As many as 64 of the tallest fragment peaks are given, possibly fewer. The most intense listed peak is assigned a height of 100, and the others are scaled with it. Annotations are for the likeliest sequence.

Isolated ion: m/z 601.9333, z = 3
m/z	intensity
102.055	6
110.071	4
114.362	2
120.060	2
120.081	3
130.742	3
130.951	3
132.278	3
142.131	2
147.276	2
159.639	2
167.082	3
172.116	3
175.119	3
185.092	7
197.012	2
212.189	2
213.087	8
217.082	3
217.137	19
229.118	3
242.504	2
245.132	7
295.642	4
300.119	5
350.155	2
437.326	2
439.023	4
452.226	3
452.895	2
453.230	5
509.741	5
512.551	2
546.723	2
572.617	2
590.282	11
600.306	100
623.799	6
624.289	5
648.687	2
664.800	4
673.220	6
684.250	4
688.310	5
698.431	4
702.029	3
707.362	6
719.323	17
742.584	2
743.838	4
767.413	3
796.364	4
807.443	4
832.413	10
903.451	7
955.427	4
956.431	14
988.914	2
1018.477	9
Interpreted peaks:
y_1 +R: 175.12
y_3 +MF: 453.23
y_4 +H: 590.28
y_4(2+): 295.64
y_5 +E: 719.32
y_6 +L: 832.41
y_7 +A: 903.45
y_7(2+): 452.23
y_8 +D: 1018.48
y_8(2+): 509.74
y_10(2+) +DL: 623.80
y_11(2+) +E: 688.31
y_13(2+) +SE: 796.36
b_2 +[Delta:H(2)C(2)]-EG: 213.09
b_3 +S: 300.12
b_6 +EED: 673.22
y_12-H2O(2+): 743.84
a_2: 185.09
Imm-E: 102.06
Imm-H: 110.07
Imm-F: 120.08
Match: [Delta:H(2)C(2)]-EGSEEDLDALEHMFR (high)
Error: -0.0 ppm

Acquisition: Protein digestion was performed with trypsin. Instrument: LTQ Orbitrap Velos (fragmentation by HCD).